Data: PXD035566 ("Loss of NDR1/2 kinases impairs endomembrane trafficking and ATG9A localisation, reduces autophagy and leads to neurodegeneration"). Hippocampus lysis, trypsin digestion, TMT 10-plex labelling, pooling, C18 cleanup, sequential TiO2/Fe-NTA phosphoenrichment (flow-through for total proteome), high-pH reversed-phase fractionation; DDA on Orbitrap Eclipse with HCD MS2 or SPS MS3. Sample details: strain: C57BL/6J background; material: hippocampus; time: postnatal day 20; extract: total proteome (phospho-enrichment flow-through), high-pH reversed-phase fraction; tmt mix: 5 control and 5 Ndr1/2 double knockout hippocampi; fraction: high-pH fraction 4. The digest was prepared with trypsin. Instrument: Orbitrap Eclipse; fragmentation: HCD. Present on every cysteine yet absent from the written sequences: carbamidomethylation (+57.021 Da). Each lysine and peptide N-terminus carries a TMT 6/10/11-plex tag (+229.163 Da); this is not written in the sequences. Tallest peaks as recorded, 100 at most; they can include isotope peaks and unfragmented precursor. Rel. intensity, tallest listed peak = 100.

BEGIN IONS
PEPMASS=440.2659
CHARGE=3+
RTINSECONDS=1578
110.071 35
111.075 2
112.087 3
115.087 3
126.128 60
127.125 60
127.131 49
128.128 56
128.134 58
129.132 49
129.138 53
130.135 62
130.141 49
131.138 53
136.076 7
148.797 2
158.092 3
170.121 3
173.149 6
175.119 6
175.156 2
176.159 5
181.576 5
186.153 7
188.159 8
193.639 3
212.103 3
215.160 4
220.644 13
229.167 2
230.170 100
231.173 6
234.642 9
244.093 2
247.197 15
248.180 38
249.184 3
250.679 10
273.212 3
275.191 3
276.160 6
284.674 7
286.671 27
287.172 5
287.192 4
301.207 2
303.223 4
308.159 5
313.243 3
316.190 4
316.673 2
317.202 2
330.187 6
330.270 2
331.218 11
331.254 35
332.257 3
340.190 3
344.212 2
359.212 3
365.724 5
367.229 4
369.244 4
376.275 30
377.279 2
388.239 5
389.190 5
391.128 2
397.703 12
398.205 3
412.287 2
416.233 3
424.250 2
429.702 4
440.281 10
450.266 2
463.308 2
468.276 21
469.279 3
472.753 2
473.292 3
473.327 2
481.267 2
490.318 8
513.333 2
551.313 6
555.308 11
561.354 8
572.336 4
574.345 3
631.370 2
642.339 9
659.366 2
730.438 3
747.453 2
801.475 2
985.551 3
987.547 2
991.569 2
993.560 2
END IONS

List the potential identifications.
RADSVANK
Confidence: 0.99

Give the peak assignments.
112.09 immonium R-NH3, 126.13 reporter ion, 127.13 reporter ion, 127.13 reporter ion, 128.13 reporter ion, 128.13 reporter ion, 129.13 reporter ion, 129.14 reporter ion, 130.14 reporter ion, 130.14 reporter ion, 131.14 reporter ion, 193.64 b1++, 220.64 b2-NH3++, 230.17 cleaved tag, 231.17 cleaved tag iso1, 286.67 b3++, 287.17 b3++ iso1, 330.19 b4++, 376.28 y1, 377.28 y1 iso1, 473.29 y2-NH3, 490.32 y2, 555.31 b3-NH3, 561.35 y3, 572.34 b3, 631.37 a4, 642.34 b4-NH3, 659.37 b4, 747.45 y5

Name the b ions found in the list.
b1, b3 and b4.

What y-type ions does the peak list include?
y1, y2, y3 and y5.

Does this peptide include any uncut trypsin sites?
1, C-terminal to R1.